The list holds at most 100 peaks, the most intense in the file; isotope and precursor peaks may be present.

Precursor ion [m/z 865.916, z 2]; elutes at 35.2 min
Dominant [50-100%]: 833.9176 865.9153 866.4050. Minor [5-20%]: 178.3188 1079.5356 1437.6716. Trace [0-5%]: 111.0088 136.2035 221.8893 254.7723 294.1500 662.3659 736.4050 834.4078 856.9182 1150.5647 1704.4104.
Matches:
1. RTEITYTVDATGEM[+15.9949]K | 60%
Precursor neutral mass: 1729.817 Da
Fragment assignments: y2 at 294.15, precursor-CH4SO(2+) at 833.92, precursor-H2O(2+) at 856.92, precursor(2+) at 865.92, b9 at 1079.54, b10 at 1150.56, b13 at 1437.67

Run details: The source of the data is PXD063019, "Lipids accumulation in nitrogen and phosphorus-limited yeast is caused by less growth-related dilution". The study covers Yarrowia lipolytica and Rhodotorula toruloides. Recorded for this sample: strain: IFO0880; material: cells; method: label-free data-dependent acquisition, Orbitrap Fusion Lumos. The enzyme used for digestion was trypsin. Tandem mass spectra were obtained by HCD.